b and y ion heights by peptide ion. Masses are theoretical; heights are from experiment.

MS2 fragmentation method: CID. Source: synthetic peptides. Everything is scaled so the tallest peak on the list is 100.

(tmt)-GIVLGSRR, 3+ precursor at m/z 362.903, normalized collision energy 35
166.114	1	y2++
175.119	35	y1
209.630	4	y3++
238.140	11	y4++
287.192	7	b1
294.682	24	y5++
331.220	9	y2
344.217	21	y6++
400.276	65	b2
400.759	37	y7++
418.252	9	y3
456.795	61	b7++
475.274	37	y4
499.344	100	b3
588.358	7	y5
612.428	6	b4
669.450	2	b5
756.482	2	b6

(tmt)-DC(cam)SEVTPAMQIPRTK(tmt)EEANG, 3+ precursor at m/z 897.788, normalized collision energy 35
345.197	52	b1
390.162	2	y4
505.228	8	b2
592.260	8	b3
615.836	13	y9++
672.378	8	y10++
721.302	37	b4
736.407	12	y11++
801.927	35	y12++
820.371	40	b5
837.446	10	y13++
857.926	21	b13++
876.462	58	y6
885.972	67	y14++
908.450	2	b14++
921.419	42	b6
936.496	17	y15++
977.510	15	y7
986.030	35	y16++
1050.552	17	y17++
1087.079	8	b15++
1089.508	12	b8
1094.068	17	y18++
1133.611	6	y8
1151.600	6	b16++
1174.083	100	y19++
1216.122	8	b17++
1220.549	13	b9
1230.664	37	y9
1251.640	12	b18++
1343.748	2	y10
1348.607	8	b10
1461.692	8	b11
1602.847	4	y12
1770.937	4	y14

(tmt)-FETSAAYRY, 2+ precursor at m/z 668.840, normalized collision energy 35
286.645	1	y4++
322.164	4	y5++
338.182	4	y2
377.239	24	b1
501.246	5	y3
506.281	65	b2
572.283	9	y4
578.303	81	b8++
607.329	18	b3
643.320	10	y5
694.361	16	b4
730.352	19	y6
765.398	46	b5
831.400	66	y7
836.435	100	b6
960.442	42	y8
999.498	43	b7

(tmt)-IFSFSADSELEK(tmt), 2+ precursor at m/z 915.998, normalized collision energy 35
343.254	22	b1
376.276	24	y1
490.323	19	b2
505.318	13	y2
577.355	21	b3
618.402	25	y3
724.423	18	b4
747.445	6	y4
811.455	21	b5
834.477	100	y5
882.492	14	b6
949.504	19	y6
997.519	90	b7
1020.541	21	y7
1084.551	8	b8
1107.573	39	y8
1213.594	22	b9
1254.641	20	y9
1326.678	12	b10
1341.674	33	y10
1455.720	22	b11
1488.742	46	y11

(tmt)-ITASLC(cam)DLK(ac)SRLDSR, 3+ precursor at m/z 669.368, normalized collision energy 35
262.151	18	y2
343.254	1	b1
508.796	7	y8++
602.371	1	b4
637.355	2	b9++
715.455	1	b5
758.921	1	b11++
815.463	1	b12++
832.425	3	y14++
872.977	100	b13++
875.486	2	b6
916.493	2	b14++
990.513	6	b7

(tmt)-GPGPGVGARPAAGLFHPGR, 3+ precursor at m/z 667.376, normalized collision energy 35
287.192	11	b1
329.193	15	y3
363.706	1	y6++
384.244	1	b2
392.217	1	y7++
427.735	1	y8++
441.266	8	b3
463.254	1	y9++
466.252	5	y4
489.788	41	b9++
511.780	8	y10++
538.319	2	b4
573.833	2	b11++
589.831	6	y11++
595.340	22	b5
609.351	13	b12++
613.320	10	y5
625.349	2	y12++
637.862	10	b13++
653.860	7	y13++
694.409	47	b6
703.394	4	y14++
726.405	4	y6
731.905	2	y15++
751.430	10	b7
767.938	58	b15++
780.431	12	y16++
783.426	12	y7
808.942	6	y17++
822.467	45	b8
836.468	100	b16++
854.463	7	y8
857.468	56	y18++
884.994	3	b17++
913.505	28	b18++
925.500	7	y9
978.568	2	b9
1022.553	58	y10
1178.654	2	y11
1534.869	4	b15

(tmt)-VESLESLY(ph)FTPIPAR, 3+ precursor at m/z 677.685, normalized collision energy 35
228.650	1	y4++
277.176	9	y5++
327.700	1	y6++
329.239	4	b1
343.209	48	y3
401.235	3	y7++
456.293	7	y4
458.281	4	b2
522.749	6	y8++
545.313	6	b3
553.346	100	y5
579.291	10	y9++
622.807	17	y10++
654.393	33	y6
658.397	14	b4
687.329	4	y11++
743.871	3	y12++
787.440	16	b5
801.462	20	y7
851.908	3	y14++
874.472	10	b6
987.556	9	b7
1044.491	12	y8
1230.586	12	b8
1377.654	1	b9
1478.702	6	b10

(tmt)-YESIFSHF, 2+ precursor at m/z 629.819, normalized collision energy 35
303.145	23	y2
390.177	12	y3
393.234	2	b1
522.276	7	b2
537.246	11	y4
547.279	70	b7++
609.308	10	b3
722.392	35	b4
737.362	4	y6
866.404	2	y7
869.461	59	b5
956.493	100	b6

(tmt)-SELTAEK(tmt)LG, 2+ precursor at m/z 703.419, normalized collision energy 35
317.202	13	b1
446.245	47	b2
545.321	4	y8++
546.381	48	y3
559.329	32	b3
609.361	100	b7++
660.377	27	b4
665.903	98	b8++
675.424	41	y4
731.414	17	b5
746.461	29	y5
847.509	49	y6
860.456	48	b6
960.593	44	y7
1089.635	17	y8

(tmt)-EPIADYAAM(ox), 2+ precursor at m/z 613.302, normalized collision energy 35
237.090	27	y2
308.127	15	y3
359.213	8	b1
456.266	1	b2
471.191	11	y4
569.350	10	b3
586.218	10	y5
640.387	11	b4
657.255	8	y6
755.414	15	b5
867.392	8	y8
918.477	36	b6
989.514	71	b7
1060.551	100	b8

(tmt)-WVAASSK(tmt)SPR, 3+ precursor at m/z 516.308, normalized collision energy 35
175.119	7	y1
272.172	7	y2
359.204	7	y3
402.250	5	y5++
416.250	32	b1
445.766	8	y6++
481.285	8	y7++
566.338	66	y9++
586.355	28	b3
594.861	59	b7++
638.377	100	b8++
657.392	17	b4
686.903	35	b9++
716.462	2	y4
744.424	6	b5
803.494	4	y5
831.456	2	b6
890.526	4	y6
961.563	3	y7
1032.600	5	y8
1131.668	3	y9

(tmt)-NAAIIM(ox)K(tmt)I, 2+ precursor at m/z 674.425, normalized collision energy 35
344.213	29	b1
415.250	35	b2
431.785	1	y5++
486.287	63	b3
489.360	23	y2
599.371	85	b4
608.878	100	b7++
636.395	33	y3
712.456	36	b5
749.479	40	y4
859.491	11	b6
862.563	27	y5
933.600	29	y6
1004.638	21	y7